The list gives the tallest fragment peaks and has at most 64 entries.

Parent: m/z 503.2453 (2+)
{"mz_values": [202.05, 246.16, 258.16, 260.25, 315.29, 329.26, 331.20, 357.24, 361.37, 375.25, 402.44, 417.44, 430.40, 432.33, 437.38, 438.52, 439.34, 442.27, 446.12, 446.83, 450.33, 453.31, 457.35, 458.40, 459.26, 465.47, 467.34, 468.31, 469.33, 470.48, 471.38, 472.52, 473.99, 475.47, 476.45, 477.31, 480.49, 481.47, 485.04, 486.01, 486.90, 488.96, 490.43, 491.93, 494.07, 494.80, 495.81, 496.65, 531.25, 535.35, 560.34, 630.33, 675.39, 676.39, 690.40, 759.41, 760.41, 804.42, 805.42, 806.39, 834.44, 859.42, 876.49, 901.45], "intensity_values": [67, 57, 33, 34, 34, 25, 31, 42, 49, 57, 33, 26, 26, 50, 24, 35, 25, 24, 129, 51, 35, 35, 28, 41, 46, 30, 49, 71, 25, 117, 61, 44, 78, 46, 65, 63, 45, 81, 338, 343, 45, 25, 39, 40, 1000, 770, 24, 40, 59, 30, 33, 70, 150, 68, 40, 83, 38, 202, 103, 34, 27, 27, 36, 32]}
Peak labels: 260.25 is y2 +IK; 361.37 is y3 +T; 432.33 is y4 +A; 560.34 is y5 +Q; 675.39 is y6 +D; 804.42 is y7 +E; 202.05 is b2 +NS; 331.20 is b3 +E; 446.12 is b4 +D; 859.42 is b8; 494.07 is precursor-H2O 2+; 676.39 is y6 13C; 805.42 is y7 13C
Leading candidate: NSEDQATIK (99%)
Modifications: none; Calculated mass: 1004.4775 Da

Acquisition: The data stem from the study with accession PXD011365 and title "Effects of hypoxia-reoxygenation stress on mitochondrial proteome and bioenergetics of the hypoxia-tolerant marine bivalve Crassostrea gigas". Sample from Magallana gigas. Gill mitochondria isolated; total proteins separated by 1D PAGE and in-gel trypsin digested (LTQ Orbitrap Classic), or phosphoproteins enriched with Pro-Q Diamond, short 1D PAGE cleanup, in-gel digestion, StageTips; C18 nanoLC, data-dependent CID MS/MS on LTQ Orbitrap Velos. Recorded for this sample: material: gill mitochondria; extract: phosphoprotein-enriched mitochondrial proteins. Digested with trypsin. Low-resolution MS/MS; allow 0.5 m/z on fragment masses.